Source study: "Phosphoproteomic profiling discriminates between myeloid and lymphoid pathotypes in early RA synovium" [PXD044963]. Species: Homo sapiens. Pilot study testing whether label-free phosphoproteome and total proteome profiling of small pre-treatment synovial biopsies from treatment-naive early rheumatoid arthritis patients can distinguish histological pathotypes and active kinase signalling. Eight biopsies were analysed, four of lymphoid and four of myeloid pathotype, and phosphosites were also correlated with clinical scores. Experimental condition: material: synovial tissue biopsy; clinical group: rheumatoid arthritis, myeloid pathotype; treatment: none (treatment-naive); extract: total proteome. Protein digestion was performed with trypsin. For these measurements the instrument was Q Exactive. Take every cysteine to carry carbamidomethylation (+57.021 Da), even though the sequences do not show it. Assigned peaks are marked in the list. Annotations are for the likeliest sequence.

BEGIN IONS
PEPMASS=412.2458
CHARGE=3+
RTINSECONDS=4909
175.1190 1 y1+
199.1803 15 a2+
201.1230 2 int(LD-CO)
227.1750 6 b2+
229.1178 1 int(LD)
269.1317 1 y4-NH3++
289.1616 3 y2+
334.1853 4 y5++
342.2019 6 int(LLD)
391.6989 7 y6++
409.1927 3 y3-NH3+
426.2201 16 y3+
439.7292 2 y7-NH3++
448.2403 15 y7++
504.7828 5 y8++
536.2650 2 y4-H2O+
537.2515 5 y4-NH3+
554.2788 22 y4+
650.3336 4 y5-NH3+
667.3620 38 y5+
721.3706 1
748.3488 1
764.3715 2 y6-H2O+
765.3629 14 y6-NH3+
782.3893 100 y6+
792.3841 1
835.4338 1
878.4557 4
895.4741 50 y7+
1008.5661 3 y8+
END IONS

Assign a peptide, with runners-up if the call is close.
* LLLLDLQHNR (0.99)

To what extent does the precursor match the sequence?
The theoretical m/z is 412.2471, which gives an error of -3.1 ppm.

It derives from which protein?
Prolargin (PRELP, P51888), residues 197 to 206.